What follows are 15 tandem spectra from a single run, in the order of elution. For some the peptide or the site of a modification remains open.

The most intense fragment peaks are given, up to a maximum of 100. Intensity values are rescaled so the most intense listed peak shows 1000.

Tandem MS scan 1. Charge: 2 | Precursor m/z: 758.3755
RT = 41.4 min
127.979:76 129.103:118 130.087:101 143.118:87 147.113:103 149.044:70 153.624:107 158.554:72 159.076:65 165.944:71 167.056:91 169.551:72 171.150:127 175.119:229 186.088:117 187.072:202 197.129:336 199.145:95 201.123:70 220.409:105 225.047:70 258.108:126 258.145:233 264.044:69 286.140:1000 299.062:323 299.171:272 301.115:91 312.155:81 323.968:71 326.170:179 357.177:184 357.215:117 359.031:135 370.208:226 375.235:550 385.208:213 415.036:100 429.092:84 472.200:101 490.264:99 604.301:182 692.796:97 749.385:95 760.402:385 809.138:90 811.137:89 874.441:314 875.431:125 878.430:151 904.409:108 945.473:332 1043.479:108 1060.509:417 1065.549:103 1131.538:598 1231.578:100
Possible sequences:
- ADVVADANGVNN(+0.98)TVR (confidence 0.98)
Precursor mass error: +2.6 ppm
Explained intensity: 59%
Cleavages seen: 11 of 14
Order not fixed by the main ion series: A1-D2, G9-V10, T13-V14
Peaks accounted for: [(286.140, "b3"), (1131.538, "y11"), (375.235, "y3"), (1060.509, "y10"), (760.402, "y7"), (945.473, "y9"), (874.441, "y8"), (258.145, "a3"), (175.119, "y1"), (385.208, "b4"), (187.072, "b2"), (357.177, "internal VADA"), (604.301, "y5"), (171.150, "internal VV-CO"), (258.108, "internal ADA"), (186.088, "internal AN"), (357.215, "a4"), (1043.479, "y10-NH3"), (490.264, "y4"), (199.145, "internal VV"), (301.115, "internal DAN"), (201.123, "internal TV"), (159.076, "a2")]

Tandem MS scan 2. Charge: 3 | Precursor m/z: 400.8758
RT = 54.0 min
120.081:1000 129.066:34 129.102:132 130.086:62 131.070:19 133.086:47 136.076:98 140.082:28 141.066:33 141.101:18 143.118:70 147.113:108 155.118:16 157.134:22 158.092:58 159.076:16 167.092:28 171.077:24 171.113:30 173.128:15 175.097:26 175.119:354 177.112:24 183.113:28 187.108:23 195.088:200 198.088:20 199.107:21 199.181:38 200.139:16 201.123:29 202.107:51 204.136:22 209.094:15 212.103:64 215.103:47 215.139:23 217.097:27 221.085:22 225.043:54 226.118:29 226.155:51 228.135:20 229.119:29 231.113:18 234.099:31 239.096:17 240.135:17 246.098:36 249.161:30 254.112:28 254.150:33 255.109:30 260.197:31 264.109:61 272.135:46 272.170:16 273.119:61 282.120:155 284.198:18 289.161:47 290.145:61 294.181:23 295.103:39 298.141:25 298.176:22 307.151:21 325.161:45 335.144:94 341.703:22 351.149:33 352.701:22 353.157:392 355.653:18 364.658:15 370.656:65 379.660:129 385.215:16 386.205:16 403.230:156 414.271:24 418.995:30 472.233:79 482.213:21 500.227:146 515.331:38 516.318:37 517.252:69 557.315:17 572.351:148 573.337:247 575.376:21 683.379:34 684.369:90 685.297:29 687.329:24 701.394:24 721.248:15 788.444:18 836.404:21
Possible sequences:
- HGSAFQGLLN(+0.98)R (confidence 0.99)
Precursor mass error: +0.7 ppm
Explained intensity: 59%
Cleavages seen: 9 of 10
Order not fixed by the main ion series: H1-G2
Peaks accounted for: [(120.081, "F immonium"), (353.157, "b4"), (175.119, "y1"), (573.337, "y5"), (195.088, "b2"), (403.230, "y3"), (282.120, "b3"), (500.227, "b5"), (335.144, "b4-H2O"), (684.369, "y6-NH3"), (472.233, "a5"), (143.118, "internal GL-CO"), (290.145, "y2"), (264.109, "b3-H2O"), (273.119, "y2-NH3"), (158.092, "y1-NH3"), (272.135, "y2-H2O"), (325.161, "a4"), (516.318, "y4"), (141.066, "internal SA-H2O"), (171.113, "internal GL"), (201.123, "internal LN(+0.98)-CO"), (229.119, "internal LN(+0.98)"), (167.092, "a2"), (701.394, "y6"), (482.213, "b5-H2O"), (284.198, "internal GLL"), (386.205, "y3-NH3"), (159.076, "internal SA")]

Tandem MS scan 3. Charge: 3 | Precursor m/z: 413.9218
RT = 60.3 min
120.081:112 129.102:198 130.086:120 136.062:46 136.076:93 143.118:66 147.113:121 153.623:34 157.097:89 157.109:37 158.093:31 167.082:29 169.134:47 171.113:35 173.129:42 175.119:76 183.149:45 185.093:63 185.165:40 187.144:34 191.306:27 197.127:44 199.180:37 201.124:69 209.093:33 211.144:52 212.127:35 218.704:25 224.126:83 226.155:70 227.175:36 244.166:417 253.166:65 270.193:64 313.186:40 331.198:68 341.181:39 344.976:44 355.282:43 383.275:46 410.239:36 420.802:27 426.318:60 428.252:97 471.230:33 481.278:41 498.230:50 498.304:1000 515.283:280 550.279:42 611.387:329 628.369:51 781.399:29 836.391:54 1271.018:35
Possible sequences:
- RLIDIISPSPK via the M+1 peak (confidence 0.99)
Explained intensity: 71%
Cleavages seen: 9 of 10
Order not fixed by the main ion series: R1-L2
Peaks accounted for: [(498.304, "b4"), (244.166, "y2"), (611.387, "b5"), (515.283, "y5"), (129.102, "y1-H2O"), (147.113, "y1"), (130.086, "y1-NH3"), (428.252, "y4"), (157.097, "y3-H2O++"), (226.155, "y2-H2O"), (201.124, "internal IS"), (331.198, "y3"), (253.166, "b2-NH3"), (270.193, "b2"), (185.093, "internal SP"), (628.369, "y6"), (383.275, "b3"), (355.282, "a3"), (173.129, "internal IS-CO"), (481.278, "b4-NH3"), (313.186, "y3-H2O"), (199.180, "internal LI-CO"), (227.175, "internal LI"), (410.239, "y4-H2O"), (167.082, "internal SP-H2O")]

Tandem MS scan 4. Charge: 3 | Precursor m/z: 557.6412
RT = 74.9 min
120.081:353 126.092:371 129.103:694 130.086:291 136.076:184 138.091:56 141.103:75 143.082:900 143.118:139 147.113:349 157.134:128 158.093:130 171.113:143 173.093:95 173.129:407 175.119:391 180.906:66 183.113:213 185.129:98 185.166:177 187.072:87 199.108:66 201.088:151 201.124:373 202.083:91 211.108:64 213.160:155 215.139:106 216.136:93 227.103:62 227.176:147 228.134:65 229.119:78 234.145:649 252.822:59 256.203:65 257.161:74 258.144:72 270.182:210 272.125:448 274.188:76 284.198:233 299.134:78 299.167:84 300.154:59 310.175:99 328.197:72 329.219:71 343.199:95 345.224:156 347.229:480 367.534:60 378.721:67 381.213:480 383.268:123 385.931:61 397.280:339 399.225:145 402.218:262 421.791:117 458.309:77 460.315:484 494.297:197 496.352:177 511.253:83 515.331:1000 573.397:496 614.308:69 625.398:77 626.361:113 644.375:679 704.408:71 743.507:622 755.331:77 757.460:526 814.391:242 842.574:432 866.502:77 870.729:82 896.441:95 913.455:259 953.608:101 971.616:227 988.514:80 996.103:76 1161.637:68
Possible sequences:
- KLC(+57.02)PNSNVLEGLAVR via the M+1 peak (confidence 0.99)
Explained intensity: 25%
Cleavages seen: 9 of 14
Order not fixed by the main ion series: K1-C3, P4-N7
Peaks accounted for: [(515.331, "y5"), (644.375, "y6"), (757.460, "y7"), (175.119, "y1"), (402.218, "b3"), (913.455, "b8"), (814.391, "b7"), (284.198, "internal LAV"), (345.224, "y3"), (399.225, "internal VLEG"), (158.093, "y1-NH3"), (626.361, "y6-H2O"), (299.134, "internal PNS"), (458.309, "y4"), (274.188, "y2"), (257.161, "y2-NH3"), (328.197, "y3-NH3"), (300.154, "internal LEG")]

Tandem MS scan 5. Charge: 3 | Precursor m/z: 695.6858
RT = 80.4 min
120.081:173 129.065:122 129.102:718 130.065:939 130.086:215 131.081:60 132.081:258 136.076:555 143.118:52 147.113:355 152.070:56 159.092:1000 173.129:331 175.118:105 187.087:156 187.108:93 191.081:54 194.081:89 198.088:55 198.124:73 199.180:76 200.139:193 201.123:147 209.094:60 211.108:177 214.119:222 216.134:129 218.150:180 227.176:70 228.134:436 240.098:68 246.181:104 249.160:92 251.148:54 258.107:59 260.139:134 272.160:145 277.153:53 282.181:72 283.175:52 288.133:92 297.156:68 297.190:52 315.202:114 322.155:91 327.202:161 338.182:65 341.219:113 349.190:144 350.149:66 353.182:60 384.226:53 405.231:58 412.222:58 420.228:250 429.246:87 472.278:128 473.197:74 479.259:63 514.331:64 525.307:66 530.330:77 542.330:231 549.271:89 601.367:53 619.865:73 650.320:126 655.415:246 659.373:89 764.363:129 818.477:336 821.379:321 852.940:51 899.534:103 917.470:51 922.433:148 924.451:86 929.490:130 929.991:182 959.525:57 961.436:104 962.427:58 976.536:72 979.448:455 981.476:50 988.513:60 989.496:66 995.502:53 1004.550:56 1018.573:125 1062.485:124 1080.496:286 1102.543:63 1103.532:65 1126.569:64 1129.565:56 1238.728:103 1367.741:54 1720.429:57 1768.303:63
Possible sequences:
- SKVNIIYWTGTGNTEAMAK via the M+1 peak (confidence 0.99)
Explained intensity: 60%
Cleavages seen: 17 of 18
Order not fixed by the main ion series: S1-K2
Peaks accounted for: [(159.092, "W immonium"), (129.102, "y1-H2O"), (136.076, "Y immonium"), (979.448, "y10"), (228.134, "internal NI"), (147.113, "y1"), (818.477, "b7"), (821.379, "y8"), (1080.496, "y11"), (420.228, "y4"), (655.415, "b6"), (542.330, "b5"), (214.119, "internal VN"), (130.086, "y1-NH3"), (200.139, "y2-H2O"), (218.150, "y2"), (327.202, "internal VNI"), (922.433, "y9"), (201.123, "y2-NH3"), (349.190, "y3"), (260.139, "internal WT-CO"), (764.363, "y7"), (216.134, "b2"), (650.320, "y6"), (1062.485, "y11-H2O"), (315.202, "b3"), (341.219, "internal NII"), (961.436, "y10-H2O"), (288.133, "internal WT"), (249.160, "internal IY-CO"), (322.155, "internal YW-CO"), (549.271, "y5"), (429.246, "b4"), (199.180, "internal II-CO"), (198.124, "b2-H2O"), (227.176, "internal II"), (350.149, "internal YW"), (525.307, "b5-NH3"), (514.331, "a5"), (412.222, "b4-NH3"), (962.427, "y10-NH3"), (1004.550, "b8"), (277.153, "internal IY"), (297.190, "b3-H2O")]

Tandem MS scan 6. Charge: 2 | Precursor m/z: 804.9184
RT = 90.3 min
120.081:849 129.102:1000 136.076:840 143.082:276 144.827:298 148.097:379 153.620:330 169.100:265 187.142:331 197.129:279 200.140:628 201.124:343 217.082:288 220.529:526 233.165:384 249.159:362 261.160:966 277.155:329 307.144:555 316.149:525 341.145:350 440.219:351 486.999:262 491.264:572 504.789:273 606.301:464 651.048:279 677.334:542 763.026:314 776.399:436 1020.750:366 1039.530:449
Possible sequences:
- AASEVLYVVAN(+0.98)ALC(+57.02)K (confidence 0.90)
Precursor mass error: -0.4 ppm
Explained intensity: 38%
Cleavages seen: 5 of 14
Order not fixed by the main ion series: S3-V8, A10-N11, A12-L13, C14-K15
Peaks accounted for: [(129.102, "y1-H2O"), (136.076, "Y immonium"), (491.264, "y4"), (307.144, "y2"), (677.334, "y6"), (316.149, "internal SEV"), (776.399, "y7"), (440.219, "b5-H2O"), (341.145, "b4-H2O"), (143.082, "b2")]

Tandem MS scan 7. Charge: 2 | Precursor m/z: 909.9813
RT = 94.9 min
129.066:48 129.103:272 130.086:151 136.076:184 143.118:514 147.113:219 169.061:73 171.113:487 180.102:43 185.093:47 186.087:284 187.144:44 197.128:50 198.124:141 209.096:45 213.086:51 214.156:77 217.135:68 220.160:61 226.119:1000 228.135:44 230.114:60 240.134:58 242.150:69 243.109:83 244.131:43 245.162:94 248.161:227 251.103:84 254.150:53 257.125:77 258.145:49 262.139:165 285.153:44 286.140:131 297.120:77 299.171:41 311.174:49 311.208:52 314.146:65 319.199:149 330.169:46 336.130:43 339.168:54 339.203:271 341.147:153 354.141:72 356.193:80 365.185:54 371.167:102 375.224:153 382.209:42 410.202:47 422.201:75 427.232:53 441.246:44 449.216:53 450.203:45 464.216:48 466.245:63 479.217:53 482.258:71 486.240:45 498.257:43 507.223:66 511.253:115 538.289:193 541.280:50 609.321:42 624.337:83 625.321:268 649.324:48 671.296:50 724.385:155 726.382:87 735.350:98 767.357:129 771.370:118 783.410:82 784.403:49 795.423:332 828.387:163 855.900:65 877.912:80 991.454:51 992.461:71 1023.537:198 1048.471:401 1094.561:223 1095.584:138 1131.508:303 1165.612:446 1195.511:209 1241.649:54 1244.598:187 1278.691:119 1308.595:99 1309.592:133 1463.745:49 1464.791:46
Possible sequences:
- AVGQGQIAALN(+0.98)AVSYLDK (confidence 0.95)
Precursor mass error: -2.4 ppm
Explained intensity: 42%
Cleavages seen: 14 of 17
Order not fixed by the main ion series: A1-V2, G5-Q6, L10-N11
Peaks accounted for: [(143.118, "a2"), (171.113, "b2"), (1165.612, "y11"), (795.423, "y7"), (129.103, "y1-H2O"), (625.321, "y5"), (1094.561, "y10"), (147.113, "y1"), (1023.537, "y9"), (538.289, "y4"), (136.076, "Y immonium"), (262.139, "y2"), (724.385, "y6"), (375.224, "y3"), (130.086, "y1-NH3"), (1095.584, "b12"), (286.140, "internal N(+0.98)AV"), (1278.691, "y12"), (371.167, "internal GQGQ"), (243.109, "internal GQG"), (356.193, "b4"), (314.146, "internal QGQ"), (240.134, "internal AVS-H2O"), (339.168, "b4-NH3"), (479.217, "internal SYLD"), (427.232, "internal QGQI"), (541.280, "b6"), (258.145, "internal AVS"), (285.153, "internal VGQ"), (228.135, "b3"), (244.131, "y2-H2O"), (299.171, "internal GQI")]

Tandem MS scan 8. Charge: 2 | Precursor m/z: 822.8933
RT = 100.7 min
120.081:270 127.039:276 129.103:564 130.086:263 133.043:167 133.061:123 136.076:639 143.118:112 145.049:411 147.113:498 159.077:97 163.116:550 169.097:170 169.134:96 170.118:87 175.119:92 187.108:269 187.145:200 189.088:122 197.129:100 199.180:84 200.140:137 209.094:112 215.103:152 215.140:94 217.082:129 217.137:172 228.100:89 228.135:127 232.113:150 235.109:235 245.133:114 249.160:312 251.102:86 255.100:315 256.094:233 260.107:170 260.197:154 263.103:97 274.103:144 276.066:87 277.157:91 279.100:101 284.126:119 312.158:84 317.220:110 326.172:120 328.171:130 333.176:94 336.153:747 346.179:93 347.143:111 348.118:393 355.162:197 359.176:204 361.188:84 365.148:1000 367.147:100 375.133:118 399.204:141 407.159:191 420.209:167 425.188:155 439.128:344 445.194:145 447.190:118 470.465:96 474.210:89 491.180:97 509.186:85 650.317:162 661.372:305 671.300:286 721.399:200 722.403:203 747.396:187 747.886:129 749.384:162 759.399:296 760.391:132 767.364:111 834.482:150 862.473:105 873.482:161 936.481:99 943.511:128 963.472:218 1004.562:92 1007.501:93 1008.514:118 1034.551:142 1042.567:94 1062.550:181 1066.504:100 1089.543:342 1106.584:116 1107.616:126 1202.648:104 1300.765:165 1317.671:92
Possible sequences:
- YDC(+57.02)VVAIGPMIMM(+15.99)K via the M+1 peak (confidence 0.30)
- YDC(+57.02)VVAIGPMIM(+15.99)MK via the M+1 peak (confidence 0.30)
- something else (confidence 0.40)
Positional isomers that this scan does not fully resolve.
Peaks accounted for for the first candidate: [(136.076, "Y immonium"), (129.103, "y1-H2O"), (147.113, "y1"), (439.128, "b3"), (1089.543, "y10-NH3"), (130.086, "y1-NH3"), (133.043, "C(cam) immonium"), (425.188, "y3"), (943.511, "y9-CH4SO"), (1106.584, "y10"), (279.100, "b2"), (936.481, "y8"), (1007.501, "y9"), (251.102, "a2"), (361.188, "y3-CH4SO")]

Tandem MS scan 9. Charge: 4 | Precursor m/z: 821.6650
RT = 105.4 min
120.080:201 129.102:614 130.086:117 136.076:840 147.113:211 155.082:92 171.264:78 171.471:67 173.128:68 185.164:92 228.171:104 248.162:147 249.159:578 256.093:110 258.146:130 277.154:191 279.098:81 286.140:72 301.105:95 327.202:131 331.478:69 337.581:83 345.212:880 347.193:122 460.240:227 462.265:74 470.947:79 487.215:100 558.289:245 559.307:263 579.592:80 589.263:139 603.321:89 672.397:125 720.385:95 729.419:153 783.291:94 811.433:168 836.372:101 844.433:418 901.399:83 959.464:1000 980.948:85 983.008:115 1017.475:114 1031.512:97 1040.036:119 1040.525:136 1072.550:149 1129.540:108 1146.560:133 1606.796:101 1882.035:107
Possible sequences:
- VKNSEPGVGYDVLTDKYVNMIDN(+0.98)GIVDPTK via the M+2 peak (confidence 0.90)
Explained intensity: 67%
Cleavages seen: 17 of 29
Order not fixed by the main ion series: V1-K2, N3-E5, P6-V8, G9-Y10, V12-V18
Peaks accounted for: [(959.464, "y9"), (345.212, "y3"), (136.076, "Y immonium"), (129.102, "y1-H2O"), (844.433, "y8"), (559.307, "y5"), (558.289, "b5"), (460.240, "y4"), (147.113, "y1"), (811.433, "b8"), (729.419, "y7"), (1072.550, "y10"), (248.162, "y2"), (589.263, "internal PGVGYD"), (1146.560, "b11"), (327.202, "y3-H2O"), (672.397, "y6"), (1040.036, "b19++"), (130.086, "y1-NH3"), (983.008, "b18++"), (228.171, "b2"), (1031.512, "b10"), (155.082, "internal PG"), (279.098, "internal YD"), (286.140, "internal N(+0.98)GI")]

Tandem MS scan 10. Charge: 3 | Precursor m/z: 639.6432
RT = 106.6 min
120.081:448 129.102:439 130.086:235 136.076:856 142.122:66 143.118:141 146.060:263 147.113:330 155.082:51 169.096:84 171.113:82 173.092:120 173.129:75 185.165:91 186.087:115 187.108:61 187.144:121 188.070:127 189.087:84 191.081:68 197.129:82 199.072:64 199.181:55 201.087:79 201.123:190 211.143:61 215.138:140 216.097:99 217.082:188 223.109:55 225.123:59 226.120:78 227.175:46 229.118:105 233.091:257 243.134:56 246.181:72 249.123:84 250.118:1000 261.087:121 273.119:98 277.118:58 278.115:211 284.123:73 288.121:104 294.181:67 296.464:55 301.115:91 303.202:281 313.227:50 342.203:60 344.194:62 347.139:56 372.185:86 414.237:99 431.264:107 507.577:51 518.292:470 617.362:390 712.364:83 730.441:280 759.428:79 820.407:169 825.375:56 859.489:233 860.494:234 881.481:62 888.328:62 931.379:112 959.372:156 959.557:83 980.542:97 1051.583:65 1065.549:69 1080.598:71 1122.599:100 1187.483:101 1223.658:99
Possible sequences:
- NYSEAETAAVELVSQGVK and a sodium ion in place of a proton (+21.982 Da), position not fixed by the fragments (confidence 0.90)
Peaks accounted for: [(250.118, "a2"), (136.076, "Y immonium"), (518.292, "y5"), (129.102, "y1-H2O"), (617.362, "y6"), (147.113, "y1"), (303.202, "y3"), (730.441, "y7"), (130.086, "y1-NH3"), (278.115, "b2"), (217.082, "internal SE"), (820.407, "y16++"), (143.118, "internal AV-CO"), (261.087, "b2-NH3"), (173.092, "internal TA"), (186.087, "internal QG"), (431.264, "y4"), (288.121, "internal SEA"), (1187.483, "b11"), (1122.599, "y11"), (1223.658, "y12"), (414.237, "y4-NH3"), (216.097, "internal SQ"), (273.119, "internal SQG"), (980.542, "y9"), (372.185, "internal VSQG"), (169.096, "internal VS-H2O"), (189.087, "internal SE-CO"), (712.364, "y14++"), (171.113, "internal AV"), (201.087, "internal EA"), (246.181, "y2"), (1051.583, "y10"), (199.072, "internal SE-H2O"), (881.481, "y8"), (187.108, "internal VS"), (347.139, "b3-H2O"), (155.082, "internal TA-H2O")]

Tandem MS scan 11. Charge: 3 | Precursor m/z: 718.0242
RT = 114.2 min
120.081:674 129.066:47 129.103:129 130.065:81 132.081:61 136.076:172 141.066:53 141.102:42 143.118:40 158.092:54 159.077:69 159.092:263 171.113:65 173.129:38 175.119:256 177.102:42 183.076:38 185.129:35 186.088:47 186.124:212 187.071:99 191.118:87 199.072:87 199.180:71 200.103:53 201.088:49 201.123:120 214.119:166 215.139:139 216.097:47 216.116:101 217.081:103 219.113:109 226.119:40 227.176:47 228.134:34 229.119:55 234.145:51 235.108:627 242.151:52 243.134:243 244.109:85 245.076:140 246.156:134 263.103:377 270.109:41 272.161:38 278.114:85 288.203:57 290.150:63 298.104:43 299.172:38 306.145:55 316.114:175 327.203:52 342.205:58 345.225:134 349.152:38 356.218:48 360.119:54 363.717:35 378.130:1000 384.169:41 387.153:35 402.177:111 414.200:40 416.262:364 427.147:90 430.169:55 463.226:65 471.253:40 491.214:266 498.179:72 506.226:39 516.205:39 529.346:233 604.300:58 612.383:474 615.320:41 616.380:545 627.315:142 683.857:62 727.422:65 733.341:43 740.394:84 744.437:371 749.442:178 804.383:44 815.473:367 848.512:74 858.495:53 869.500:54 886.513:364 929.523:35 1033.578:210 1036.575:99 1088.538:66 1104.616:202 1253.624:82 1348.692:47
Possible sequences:
- DFDLIEAN(+0.98)EAFAAQSIAVAR (confidence 0.90)
Precursor mass error: +1.1 ppm
Explained intensity: 67%
Cleavages seen: 17 of 19
Order not fixed by the main ion series: D1-F2, N8-E9
Peaks accounted for: [(378.130, "b3"), (120.081, "F immonium"), (235.108, "a2"), (616.380, "y6"), (263.103, "b2"), (744.437, "y7"), (815.473, "y8"), (416.262, "y4"), (886.513, "y9"), (491.214, "b4"), (175.119, "y1"), (243.134, "internal IE"), (529.346, "y5"), (1033.578, "y10"), (1104.616, "y11"), (316.114, "internal EAN(+0.98)"), (245.076, "internal N(+0.98)E"), (215.139, "internal IE-CO"), (345.225, "y3"), (246.156, "y2"), (201.123, "internal SI"), (219.113, "internal AF"), (217.081, "internal N(+0.98)E-CO"), (187.071, "internal AN(+0.98)"), (191.118, "internal AF-CO"), (199.180, "internal LI-CO"), (159.077, "internal AN(+0.98)-CO"), (171.113, "internal AV"), (290.150, "internal AFA"), (342.205, "internal DLI"), (604.300, "b5"), (229.119, "internal DL"), (158.092, "y1-NH3"), (360.119, "b3-H2O"), (200.103, "internal AQ"), (242.151, "internal AVA"), (201.088, "internal EA"), (356.218, "internal LIE"), (227.176, "internal LI"), (1348.692, "y13"), (216.097, "internal QS"), (804.383, "b7"), (733.341, "b6"), (298.104, "internal EAN(+0.98)-H2O"), (143.118, "internal AV-CO"), (272.161, "internal SIA"), (183.076, "internal EA-H2O"), (173.129, "internal SI-CO"), (387.153, "internal AN(+0.98)EA"), (363.717, "y7-H2O++"), (185.129, "internal IA")]

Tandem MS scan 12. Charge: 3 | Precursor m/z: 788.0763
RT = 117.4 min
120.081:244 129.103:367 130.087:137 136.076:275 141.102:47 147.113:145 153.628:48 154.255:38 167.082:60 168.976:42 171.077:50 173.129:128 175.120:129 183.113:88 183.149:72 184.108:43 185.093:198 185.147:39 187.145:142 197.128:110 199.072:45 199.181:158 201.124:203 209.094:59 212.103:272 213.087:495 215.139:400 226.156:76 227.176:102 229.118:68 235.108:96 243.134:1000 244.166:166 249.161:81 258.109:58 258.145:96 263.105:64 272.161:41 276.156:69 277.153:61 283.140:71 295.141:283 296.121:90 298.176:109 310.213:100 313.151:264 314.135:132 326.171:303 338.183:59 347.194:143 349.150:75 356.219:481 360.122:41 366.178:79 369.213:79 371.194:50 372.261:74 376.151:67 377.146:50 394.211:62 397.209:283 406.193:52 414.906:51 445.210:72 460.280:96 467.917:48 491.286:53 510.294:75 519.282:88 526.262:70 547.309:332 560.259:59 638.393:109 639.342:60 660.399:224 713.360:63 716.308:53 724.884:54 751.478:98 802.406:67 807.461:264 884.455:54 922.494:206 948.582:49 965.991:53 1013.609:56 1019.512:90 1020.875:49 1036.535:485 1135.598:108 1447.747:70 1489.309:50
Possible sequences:
- IELYPDIAPNTVNN(+0.98)FISLAEK (confidence 0.95)
Precursor mass error: -1.4 ppm
Explained intensity: 70%
Cleavages seen: 14 of 20
Order not fixed by the main ion series: I1-E2, P5-A8, P9-T11
Peaks accounted for: [(243.134, "b2"), (213.087, "internal PD"), (1036.535, "y9"), (356.219, "b3"), (215.139, "a2"), (129.103, "y1-H2O"), (547.309, "y5"), (326.171, "internal PDI"), (295.141, "internal PNT-H2O"), (397.209, "internal PDIA"), (136.076, "Y immonium"), (212.103, "internal PN"), (313.151, "internal PNT"), (807.461, "y7"), (120.081, "F immonium"), (660.399, "y6"), (922.494, "y8"), (201.124, "internal TV"), (185.093, "internal PD-CO"), (147.113, "y1"), (347.194, "y3"), (130.087, "y1-NH3"), (173.129, "internal TV-CO"), (1135.598, "y10"), (235.108, "internal N(+0.98)F-CO"), (258.145, "y2-H2O"), (460.280, "y4"), (1019.512, "y9-NH3"), (519.282, "b4"), (183.113, "internal TV-H2O"), (283.140, "internal APN"), (526.262, "internal PNTVN"), (1447.747, "y13"), (276.156, "y2"), (229.118, "internal DI"), (376.151, "internal YPD"), (263.105, "internal N(+0.98)F"), (713.360, "b6-H2O"), (491.286, "a4"), (377.146, "internal NN(+0.98)F"), (184.108, "internal PN-CO"), (272.161, "internal SLA")]

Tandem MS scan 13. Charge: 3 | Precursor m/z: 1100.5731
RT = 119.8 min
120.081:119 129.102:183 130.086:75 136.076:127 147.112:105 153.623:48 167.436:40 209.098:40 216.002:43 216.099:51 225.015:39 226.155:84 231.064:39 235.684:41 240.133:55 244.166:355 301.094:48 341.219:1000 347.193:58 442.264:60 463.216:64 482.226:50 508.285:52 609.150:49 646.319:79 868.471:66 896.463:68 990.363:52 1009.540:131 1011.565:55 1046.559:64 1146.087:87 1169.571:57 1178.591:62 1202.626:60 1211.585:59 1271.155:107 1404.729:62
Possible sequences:
- VLGDNFIHISDMDYIVESSRPILELTPPK via the M+1 peak (confidence 0.90)
Explained intensity: 67%
Cleavages seen: 8 of 28
Order not fixed by the main ion series: V1-F6, I7-H8, S10-D11, M12-L25
Peaks accounted for: [(341.219, "y3"), (244.166, "y2"), (129.102, "y1-H2O"), (1009.540, "b9"), (136.076, "Y immonium"), (120.081, "F immonium"), (147.112, "y1"), (226.155, "y2-H2O"), (646.319, "b6"), (130.086, "y1-NH3"), (896.463, "b8"), (868.471, "a8"), (442.264, "y4"), (1211.585, "b11"), (482.226, "b5-NH3")]

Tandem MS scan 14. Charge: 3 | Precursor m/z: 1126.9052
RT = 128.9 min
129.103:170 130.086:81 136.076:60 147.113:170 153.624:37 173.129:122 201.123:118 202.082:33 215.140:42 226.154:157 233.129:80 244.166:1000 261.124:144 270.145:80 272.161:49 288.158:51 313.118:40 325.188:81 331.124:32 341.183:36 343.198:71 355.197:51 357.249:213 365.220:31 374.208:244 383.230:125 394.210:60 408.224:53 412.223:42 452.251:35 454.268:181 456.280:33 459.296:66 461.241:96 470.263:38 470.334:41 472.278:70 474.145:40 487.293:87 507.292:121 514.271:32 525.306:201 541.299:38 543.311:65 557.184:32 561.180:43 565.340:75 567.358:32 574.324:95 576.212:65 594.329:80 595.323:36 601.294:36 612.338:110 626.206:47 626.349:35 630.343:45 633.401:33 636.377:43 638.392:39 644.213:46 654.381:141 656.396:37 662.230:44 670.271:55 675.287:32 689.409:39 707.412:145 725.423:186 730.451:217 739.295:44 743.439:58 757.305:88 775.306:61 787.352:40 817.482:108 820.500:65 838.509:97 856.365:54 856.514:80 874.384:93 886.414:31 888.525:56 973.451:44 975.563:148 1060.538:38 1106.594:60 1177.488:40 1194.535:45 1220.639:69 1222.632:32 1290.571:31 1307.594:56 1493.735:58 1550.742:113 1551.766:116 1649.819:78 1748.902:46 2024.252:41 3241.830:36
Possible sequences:
- TVSLAASLISN(+0.98)GDADTIVVGGSENMSASPYLIPK (confidence 0.80)
- TVSLAASLISNGDADTIVVGGSENMSASPYLIPK via the M+1 peak (confidence 0.10)
Deamidation and a 13C precursor both add about 1 Da.
Peaks accounted for for the first candidate: [(244.166, "y2"), (374.208, "internal PYL"), (730.451, "y6"), (357.249, "y3"), (525.306, "b6-H2O"), (725.423, "b8-H2O"), (454.268, "b5-H2O"), (129.103, "y1-H2O"), (147.113, "y1"), (226.154, "y2-H2O"), (975.563, "y9"), (261.124, "internal PY"), (383.230, "b4-H2O"), (173.129, "a2"), (201.123, "b2"), (1550.742, "y15"), (612.338, "b7-H2O"), (817.482, "y7"), (838.509, "b9-H2O"), (461.241, "internal SPYL"), (487.293, "internal PYLI"), (130.086, "y1-NH3"), (270.145, "b3-H2O"), (856.514, "b9"), (233.129, "internal PY-CO"), (1649.819, "y16"), (343.198, "internal SLAA"), (472.278, "b5"), (1220.639, "y11"), (543.311, "b6"), (1106.594, "y10"), (136.076, "Y immonium"), (1493.735, "y14"), (743.439, "b8"), (888.525, "y8"), (288.158, "b3"), (272.161, "internal SLA"), (1748.902, "y17"), (630.343, "b7"), (215.140, "internal TI"), (470.334, "y4"), (202.082, "internal GGS"), (633.401, "y5"), (331.124, "internal SEN")]

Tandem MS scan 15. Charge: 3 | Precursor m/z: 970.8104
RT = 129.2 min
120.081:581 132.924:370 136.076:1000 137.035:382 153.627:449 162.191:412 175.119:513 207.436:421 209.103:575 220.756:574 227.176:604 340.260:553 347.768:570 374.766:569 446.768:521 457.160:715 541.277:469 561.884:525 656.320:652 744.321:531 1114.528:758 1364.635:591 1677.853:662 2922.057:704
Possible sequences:
- LILIYNVFPEDDISYGEINSYFER via the M+1 peak (confidence 0.45)
- LILIYN(+0.98)VFPEDDISYGEINSYFER (confidence 0.15)
- something else (confidence 0.40)
Deamidation and a 13C precursor both add about 1 Da.
Peaks accounted for for the first candidate: [(136.076, "Y immonium"), (1114.528, "y9"), (457.160, "internal PEDD"), (227.176, "b2"), (1364.635, "y11"), (120.081, "F immonium"), (340.260, "b3"), (175.119, "y1")]

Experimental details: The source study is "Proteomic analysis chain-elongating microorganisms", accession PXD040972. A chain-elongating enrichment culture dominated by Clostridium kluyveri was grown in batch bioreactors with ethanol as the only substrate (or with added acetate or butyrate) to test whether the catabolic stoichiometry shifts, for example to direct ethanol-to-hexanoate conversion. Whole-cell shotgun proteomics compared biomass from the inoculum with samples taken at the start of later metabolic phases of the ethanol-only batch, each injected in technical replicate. Experimental condition: organism: Clostridium kluyveri-dominated enrichment culture; material: cell pellet; medium: mineral medium. Enzyme used for proteolysis: trypsin. MS2 spectra: HCD, acquired on Q Exactive.